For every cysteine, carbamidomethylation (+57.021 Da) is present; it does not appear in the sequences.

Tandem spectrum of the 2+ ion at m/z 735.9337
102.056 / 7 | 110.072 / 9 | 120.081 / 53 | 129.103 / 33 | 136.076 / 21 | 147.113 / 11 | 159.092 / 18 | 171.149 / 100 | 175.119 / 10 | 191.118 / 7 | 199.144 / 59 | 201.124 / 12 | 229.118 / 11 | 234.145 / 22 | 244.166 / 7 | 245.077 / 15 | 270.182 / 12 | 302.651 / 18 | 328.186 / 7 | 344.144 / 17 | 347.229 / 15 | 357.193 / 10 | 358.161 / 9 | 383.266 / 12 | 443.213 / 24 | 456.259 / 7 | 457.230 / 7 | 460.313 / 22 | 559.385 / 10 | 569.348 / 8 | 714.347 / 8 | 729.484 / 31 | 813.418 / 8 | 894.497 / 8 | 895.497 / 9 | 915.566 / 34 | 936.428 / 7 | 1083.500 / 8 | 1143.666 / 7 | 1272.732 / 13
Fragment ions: a2 (171.149); b2 (199.144); y8 (915.566); y1-H2O (129.103); y7 (729.484); b4 (443.213); y4 (460.313); y2 (234.145); imm. W (159.092); internal VED (344.144); internal ED (245.077); y3 (347.229); internal GLV (270.182); internal LS (201.124); internal GLVL (383.266); y1 (147.113); internal VE (229.118); y5 (559.385); internal IWG (357.193); internal EDI (358.161); internal VEDI (457.230); imm. E (102.056); b3 (328.186); internal WGLV (456.259)
What it could be:
  VVEDIWGLVLLSK (confidence 99%)
PTMs: none; Calculated mass: 1469.8494 Da; Share of listed intensity explained: 72%; Bonds covered: 10 of 12; Source protein: Eukaryotic translation initiation factor 3 (EmuJ_000738200, A0A068Y4X0); Protein's organism: Echinococcus multilocularis; Observed mass: 1469.853 Da; Order not shown by the fragments: G7-L8

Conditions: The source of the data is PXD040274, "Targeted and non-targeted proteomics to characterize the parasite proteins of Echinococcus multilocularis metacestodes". This sample is of Echinococcus multilocularis origin. Sample details: material: metacestode vesicle tissue; method: nanoLC C18, Q Exactive, data-dependent label-free. Proteins were proteolysed with trypsin. The data were collected using HCD fragmentation.